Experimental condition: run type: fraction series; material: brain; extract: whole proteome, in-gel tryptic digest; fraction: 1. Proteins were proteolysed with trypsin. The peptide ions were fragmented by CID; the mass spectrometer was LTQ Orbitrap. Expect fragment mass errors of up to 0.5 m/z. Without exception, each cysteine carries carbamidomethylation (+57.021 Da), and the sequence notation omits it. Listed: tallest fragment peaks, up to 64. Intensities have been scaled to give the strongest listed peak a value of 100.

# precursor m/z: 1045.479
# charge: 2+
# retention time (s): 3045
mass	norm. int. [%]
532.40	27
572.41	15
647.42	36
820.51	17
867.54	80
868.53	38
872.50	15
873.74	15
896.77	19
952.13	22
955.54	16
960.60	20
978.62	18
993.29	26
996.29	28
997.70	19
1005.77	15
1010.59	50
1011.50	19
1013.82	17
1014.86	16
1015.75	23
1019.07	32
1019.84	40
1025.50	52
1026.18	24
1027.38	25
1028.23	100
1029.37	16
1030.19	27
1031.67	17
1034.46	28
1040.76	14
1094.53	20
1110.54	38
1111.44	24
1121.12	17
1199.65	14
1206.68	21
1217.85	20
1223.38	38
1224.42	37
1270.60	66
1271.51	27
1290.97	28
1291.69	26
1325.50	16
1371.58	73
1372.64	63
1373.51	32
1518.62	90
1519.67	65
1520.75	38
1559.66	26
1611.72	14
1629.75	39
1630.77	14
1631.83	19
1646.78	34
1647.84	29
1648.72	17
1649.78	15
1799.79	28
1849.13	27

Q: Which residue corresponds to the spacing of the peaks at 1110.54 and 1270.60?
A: A gap of 160.06 fits cysteine (C) with carbamidomethylation, residue mass 160.03.

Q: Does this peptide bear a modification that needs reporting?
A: Modifications to report: none.

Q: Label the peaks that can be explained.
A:
- y5+, 532.40
- b6+, 572.41
- y6+, 647.42
- b8+, 820.51
- y8+, 867.54
- y8+ isotope, 868.53
- y17++, 960.60
- b10+, 1094.53
- y10+, 1110.54
- y10+ isotope, 1111.44
- y11+, 1270.60
- y11+ isotope, 1271.51
- y12+, 1371.58
- y12+ isotope, 1372.64
- y13+, 1518.62
- y13+ isotope, 1519.67
- y14-NH3+, 1629.75
- y14-NH3+ isotope, 1630.77
- y14+, 1646.78
- y14+ isotope, 1647.84
- b16+, 1799.79

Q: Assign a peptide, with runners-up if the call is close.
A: LGSSVQFTCNEGYDLQGSK - very high, 99%